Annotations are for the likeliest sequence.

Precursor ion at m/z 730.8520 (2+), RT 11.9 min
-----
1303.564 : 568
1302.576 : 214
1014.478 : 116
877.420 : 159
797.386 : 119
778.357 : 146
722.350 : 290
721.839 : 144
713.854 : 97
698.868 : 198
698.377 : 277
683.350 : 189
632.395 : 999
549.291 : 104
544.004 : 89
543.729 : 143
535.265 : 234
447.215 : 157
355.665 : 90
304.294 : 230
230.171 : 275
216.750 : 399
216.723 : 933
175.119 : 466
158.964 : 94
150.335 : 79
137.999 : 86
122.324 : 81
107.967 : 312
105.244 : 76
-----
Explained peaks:
175.119 → y1 +R
535.265 → y4 +C[Carbamidomethyl]LS
778.357 → y6 +NE
877.420 → y7 +V
1014.478 → y8 +H
683.350 → b4
797.386 → b5 +N
543.729 → b7(2+) +EC[Carbamidomethyl]
721.839 → prec-H2O(2+)
230.171 → cleaved tag
Sequence: [TMT6plex]-GC[Carbamidomethyl]HVNEC[Carbamidomethyl]LSR
Match confidence: 99%
Elemental formula: C55[13C]4H98N19[15N]O19S2
Backbone bonds with an ion: 7 of 9
Taxon: Rattus norvegicus
Order taken from the database: G1-C2, L8-S9

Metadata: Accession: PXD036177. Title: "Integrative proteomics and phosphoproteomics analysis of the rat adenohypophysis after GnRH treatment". The sample analysed here came from Rattus norvegicus. Recorded for this sample: material: adenohypophysis; multiplexed conditions: negative control and GnRH (gonadorelin) treated. Digestion: trypsin. The spectra come from Q Exactive HF, and fragmentation was by HCD.